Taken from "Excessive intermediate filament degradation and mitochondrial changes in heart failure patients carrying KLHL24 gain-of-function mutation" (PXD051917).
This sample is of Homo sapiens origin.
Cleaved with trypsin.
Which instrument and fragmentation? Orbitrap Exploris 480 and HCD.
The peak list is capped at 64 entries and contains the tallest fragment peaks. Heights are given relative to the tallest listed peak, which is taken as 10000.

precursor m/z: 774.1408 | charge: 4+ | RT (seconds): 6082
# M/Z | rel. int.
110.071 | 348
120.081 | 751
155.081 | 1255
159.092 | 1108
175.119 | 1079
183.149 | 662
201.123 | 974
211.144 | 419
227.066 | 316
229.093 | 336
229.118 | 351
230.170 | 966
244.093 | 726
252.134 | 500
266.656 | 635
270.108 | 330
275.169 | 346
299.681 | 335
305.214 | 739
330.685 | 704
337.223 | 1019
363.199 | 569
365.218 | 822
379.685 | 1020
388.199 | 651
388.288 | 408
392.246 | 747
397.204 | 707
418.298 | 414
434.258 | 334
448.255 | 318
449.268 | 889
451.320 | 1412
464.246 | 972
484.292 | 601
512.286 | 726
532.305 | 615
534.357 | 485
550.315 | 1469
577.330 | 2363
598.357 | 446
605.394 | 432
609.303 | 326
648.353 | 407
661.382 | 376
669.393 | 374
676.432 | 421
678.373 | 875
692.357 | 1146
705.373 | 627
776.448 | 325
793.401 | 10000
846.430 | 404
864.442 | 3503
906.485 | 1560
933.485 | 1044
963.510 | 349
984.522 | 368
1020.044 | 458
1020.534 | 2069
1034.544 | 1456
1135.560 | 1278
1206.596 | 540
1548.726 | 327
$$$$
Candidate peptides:
  [TMTpro]-SGTQDIQPGPLFNNNADGVATDITSTR: 99%
PTMs: a TMTpro tag on the N-terminus
Calculated monoisotopic mass: 3092.5335 Da
Mass error: +0.2 ppm
Explained intensity: 71%
Bond coverage: 19 of 26
Protein match: Zinc finger CCCH-type antiviral protein 1 (ZC3HAV1, Q7Z2W4)
Organism: Homo sapiens
Observed mass: 3092.534 Da
Order not fixed by the main ion series: P8-F12, S25-T26
Annotated peaks: 120.081 [F immonium]; 155.081 [internal PG]; 175.119 [y1]; 183.149 [internal PL-CO]; 201.123 [internal DI-CO]; 211.144 [internal PL]; 229.093 [internal NN]; 229.118 [internal DI]; 244.093 [internal QD]; 252.134 [internal PGP]; 305.214 [intact tag]; 363.199 [y3]; 365.218 [internal PGPL]; 388.199 [y7-H2O^2]; 392.246 [b1]; 397.204 [y7^2]; 449.268 [b2]; 464.246 [y4]; 512.286 [internal PGPLF]; 532.305 [b3-H2O]; 550.315 [b3]; 577.330 [y5]; 678.373 [b4]; 692.357 [y6]; 793.401 [b5]; 846.430 [y8-H2O]; 864.442 [y8]; 906.485 [b6]; 963.510 [y9]; 1020.534 [y10]; 1034.544 [b7]; 1135.560 [y11]; 1206.596 [y12]; 1548.726 [y15]